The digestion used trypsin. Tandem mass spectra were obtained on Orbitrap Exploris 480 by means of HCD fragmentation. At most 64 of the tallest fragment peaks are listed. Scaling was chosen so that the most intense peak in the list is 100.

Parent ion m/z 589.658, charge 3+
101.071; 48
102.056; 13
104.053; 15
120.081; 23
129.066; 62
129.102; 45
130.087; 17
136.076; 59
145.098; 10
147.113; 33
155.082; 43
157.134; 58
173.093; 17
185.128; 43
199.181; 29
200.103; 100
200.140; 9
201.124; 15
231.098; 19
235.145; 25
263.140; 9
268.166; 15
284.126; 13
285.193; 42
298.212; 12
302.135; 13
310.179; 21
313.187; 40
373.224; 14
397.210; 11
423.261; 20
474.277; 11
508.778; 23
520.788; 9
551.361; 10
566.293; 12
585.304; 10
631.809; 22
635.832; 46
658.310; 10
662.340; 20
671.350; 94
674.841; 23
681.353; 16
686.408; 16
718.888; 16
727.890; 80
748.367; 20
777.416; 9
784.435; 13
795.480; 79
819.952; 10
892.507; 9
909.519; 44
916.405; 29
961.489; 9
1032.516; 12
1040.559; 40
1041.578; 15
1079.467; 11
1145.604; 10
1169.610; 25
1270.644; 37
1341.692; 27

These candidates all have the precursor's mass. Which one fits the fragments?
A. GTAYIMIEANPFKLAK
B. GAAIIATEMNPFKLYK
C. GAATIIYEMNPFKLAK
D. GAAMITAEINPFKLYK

B fits best. b and y ions with a match: 1 for A, 20 for B, 5 for C and 10 for D.

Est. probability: 99%
Fragment assignments: {"b3+": 200.103, "y11++": 671.350, "y12++": 727.890, "y6+": 795.480, "b2+": 129.066, "Y immonium": 136.076, "internal AI-CO": 157.134, "a2+": 101.071, "y10++": 635.832, "y1-H2O+": 129.102, "y7+": 909.519, "internal AI": 185.128, "internal AT-H2O": 155.082, "a4+": 285.193, "y8+": 1040.559, "b4+": 313.187, "y10+": 1270.644, "y1+": 147.113, "y11+": 1341.692, "y9+": 1169.610, "F immonium": 120.081, "y2+": 310.179, "y11-H2O++": 662.340, "y3+": 423.261, "internal TE": 231.098, "internal AT": 173.093, "y1-NH3+": 130.087, "y12-H2O++": 718.888, "M immonium": 104.053, "internal PFK": 373.224, "internal ATE": 302.135, "internal ATE-H2O": 284.126, "y13++": 784.435, "E immonium": 102.056, "internal AII": 298.212, "y14++": 819.952, "internal AT-CO": 145.098, "y4+": 551.361, "y9++": 585.304, "y7-NH3+": 892.507, "y8++": 520.788}